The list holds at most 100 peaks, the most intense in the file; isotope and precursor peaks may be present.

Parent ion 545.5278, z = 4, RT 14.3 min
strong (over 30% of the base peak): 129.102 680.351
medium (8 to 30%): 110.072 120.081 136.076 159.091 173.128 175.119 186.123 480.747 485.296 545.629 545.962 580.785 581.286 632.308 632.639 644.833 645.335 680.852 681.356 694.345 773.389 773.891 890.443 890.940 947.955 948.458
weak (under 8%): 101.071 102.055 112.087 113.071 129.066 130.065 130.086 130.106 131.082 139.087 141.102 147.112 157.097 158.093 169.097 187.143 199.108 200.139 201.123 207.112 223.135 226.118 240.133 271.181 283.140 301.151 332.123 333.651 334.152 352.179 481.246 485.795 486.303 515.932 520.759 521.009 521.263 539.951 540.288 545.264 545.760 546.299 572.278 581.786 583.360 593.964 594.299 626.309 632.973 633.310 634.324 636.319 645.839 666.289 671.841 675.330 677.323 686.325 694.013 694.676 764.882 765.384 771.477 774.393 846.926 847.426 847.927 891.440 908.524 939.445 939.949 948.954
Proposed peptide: VGKDSFWAKAEKEEENRR (0.99)
Elemental formula: C94H147N29O31; Matched intensity: 71%; Cleavages seen: 13 of 17; Protein match: Drebrin-like protein (DBNL, Q9UJU6); Residues: 174-191; Species: Homo sapiens; Neutral mass: 2178.082 Da; Residues the ladder does not order: A10-E11, K12-E13, N16-R17
Fragment matches: 175.119: y1 +R | 223.135: y3^2 +NR | 352.179: y5^2 +EE | 480.747: y7^2 +KE | 580.785: y9^2 +AE | 644.833: y10^2 +K | 680.351: y11^2 +A | 773.389: y12^2 +W | 515.932: y12^3 | 846.926: y13^2 +F | 890.443: y14^2 +S | 593.964: y14^3 | 947.955: y15^2 +D | 632.308: y15^3 | 694.013: y17^3 +GK | 520.759: y17^4 | 157.097: b2 +VG | 634.324: b6 | 158.093: y1-NH3 | 686.325: y5-NH3 | 572.278: y9-NH3^2 | 636.319: y10-NH3^2 | 671.841: y11-NH3^2 | 764.882: y12-NH3^2 | 939.445: y15-NH3^2 | 139.087: b2-H2O | 129.102: a2 | 186.123: int(GK) | 200.139: int(AK) | 301.151: int(GKD) | 334.152: int(FW) | 102.055: immonium E | 112.087: immonium R-NH3 | 120.081: immonium F | 159.091: immonium W | 130.106: a2 M+1 | 481.246: y7^2 M+1 | 521.009: y17^4 M+1 | 521.263: y17^4 M+2 | 581.286: y9^2 M+1 | 581.786: y9^2 M+2 | 632.639: y15^3 M+1 | 632.973: y15^3 M+2 | 633.310: y15^3 M+3 | 645.335: y10^2 M+1 | 645.839: y10^2 M+2 | 680.852: y11^2 M+1 | 681.356: y11^2 M+2 | 765.384: y12-NH3^2 M+1 | 773.891: y12^2 M+1 | 774.393: y12^2 M+2 | 847.426: y13^2 M+1 | 847.927: y13^2 M+2 | 890.940: y14^2 M+1 | 891.440: y14^2 M+2 | 939.949: y15-NH3^2 M+1 | 948.458: y15^2 M+1 | 948.954: y15^2 M+2

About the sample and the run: Sample organism: Homo sapiens. Sample details: material: peripheral blood mononuclear cells; treatment: untreated control; extract: nuclear proteins; method: Q Exactive LC-MS/MS. Protease for the digest: trypsin. Fragmentation was done with HCD.